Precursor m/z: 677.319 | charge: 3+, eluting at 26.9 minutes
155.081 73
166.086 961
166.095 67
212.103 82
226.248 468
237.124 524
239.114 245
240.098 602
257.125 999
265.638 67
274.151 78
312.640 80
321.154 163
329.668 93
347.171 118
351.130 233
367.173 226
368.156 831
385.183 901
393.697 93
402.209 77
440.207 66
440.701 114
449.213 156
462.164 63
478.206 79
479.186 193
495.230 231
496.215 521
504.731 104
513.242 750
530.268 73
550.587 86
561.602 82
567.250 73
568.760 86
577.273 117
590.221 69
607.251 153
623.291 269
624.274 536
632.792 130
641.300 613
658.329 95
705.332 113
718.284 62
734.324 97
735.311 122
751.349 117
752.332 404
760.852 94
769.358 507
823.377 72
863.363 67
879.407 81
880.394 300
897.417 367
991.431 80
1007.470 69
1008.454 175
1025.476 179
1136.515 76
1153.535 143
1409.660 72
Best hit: QQQQQQQQQQQQQQAF (confidence 0.99)
Theoretical neutral mass: 2028.9362 Da
Bond coverage: 11 of 15
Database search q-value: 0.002
Order taken from the database: none
Assignments:
155.081 73 ?
166.086 961 y1
166.095 67 ?
212.103 82 ?
226.248 468 ?
237.124 524 y2
239.114 245 b2-H2O
240.098 602 b2-NH3
257.125 999 b2
265.638 67 ?
274.151 78 ?
312.640 80 ?
321.154 163 ?
329.668 93 ?
347.171 118 y3-H2O
351.130 233 ?
367.173 226 b3-H2O
368.156 831 b3-NH3
385.183 901 b3
393.697 93 ?
402.209 77 ?
440.207 66 ?
440.701 114 ?
449.213 156 ?
462.164 63 ?
478.206 79 ?
479.186 193 ?
495.230 231 b4-H2O
496.215 521 b4-NH3
504.731 104 ?
513.242 750 b4
530.268 73 ?
550.587 86 ?
561.602 82 ?
567.250 73 ?
568.760 86 ?
577.273 117 ?
590.221 69 ?
607.251 153 ?
623.291 269 b5-H2O
624.274 536 b5-NH3
632.792 130 ?
641.300 613 b5
658.329 95 ?
705.332 113 ?
718.284 62 ?
734.324 97 ?
735.311 122 ?
751.349 117 b6-H2O
752.332 404 b6-NH3
760.852 94 ?
769.358 507 b6
823.377 72 ?
863.363 67 ?
879.407 81 b7-H2O
880.394 300 b7-NH3
897.417 367 b7
991.431 80 ?
1007.470 69 b8-H2O
1008.454 175 b8-NH3
1025.476 179 b8
1136.515 76 b9-NH3
1153.535 143 b9
1409.660 72 b11

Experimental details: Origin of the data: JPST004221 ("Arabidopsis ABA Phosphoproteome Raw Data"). The biological material was derived from Arabidopsis thaliana. Experimental condition: strain: Col-0; genotype: wild type; material: shoot; treatment: abscisic acid (ABA); dose: 50 µM; time: 90 min; extract: phosphopeptide enrichment (HAMMOC). Digestion protease: trypsin. Mass spectrometer Q Exactive, fragmentation HCD.